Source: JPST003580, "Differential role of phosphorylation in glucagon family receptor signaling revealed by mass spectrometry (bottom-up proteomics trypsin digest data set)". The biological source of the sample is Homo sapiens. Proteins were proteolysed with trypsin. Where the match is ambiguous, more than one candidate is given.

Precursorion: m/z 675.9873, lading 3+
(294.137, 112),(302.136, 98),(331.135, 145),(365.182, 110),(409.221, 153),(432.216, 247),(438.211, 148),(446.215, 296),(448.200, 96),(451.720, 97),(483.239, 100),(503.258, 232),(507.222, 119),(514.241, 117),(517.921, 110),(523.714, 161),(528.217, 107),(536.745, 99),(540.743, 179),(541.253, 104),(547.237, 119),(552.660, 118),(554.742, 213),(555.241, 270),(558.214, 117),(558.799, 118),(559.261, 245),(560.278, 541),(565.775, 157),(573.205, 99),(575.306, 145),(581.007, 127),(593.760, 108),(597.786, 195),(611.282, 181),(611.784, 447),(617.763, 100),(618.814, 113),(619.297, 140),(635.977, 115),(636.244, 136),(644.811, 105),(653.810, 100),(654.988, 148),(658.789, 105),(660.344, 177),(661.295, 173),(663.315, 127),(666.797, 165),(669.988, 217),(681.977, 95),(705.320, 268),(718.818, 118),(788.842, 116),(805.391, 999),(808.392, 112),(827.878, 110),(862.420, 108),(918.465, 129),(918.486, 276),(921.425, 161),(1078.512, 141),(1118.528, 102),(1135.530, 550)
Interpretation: (cam)-KKM(ox)EDSVGC(cam)LETAEEVK (very weak); or KKM(ox)E(cam)DSVGC(cam)LETAEEVK (very weak); or KKM(ox)ED(cam)SVGC(cam)LETAEEVK (very weak)
The peaks do not settle the modification site.
Measured neutral mass: 2024.940 Da
Assigned peaks under the best match:
internal-DSV: 302.14
b7 2+: 446.22
b9 2+: 554.74
b9 2+ M+1: 555.24
y10-H2O 2+: 559.26
y5: 575.31
b10 2+: 611.28
b11-H2O 2+: 666.80
precursor-H2O 3+: 669.99
b5: 705.32
y13 2+: 718.82
y7: 805.39
y8: 918.49
y9: 1078.51
y10: 1135.53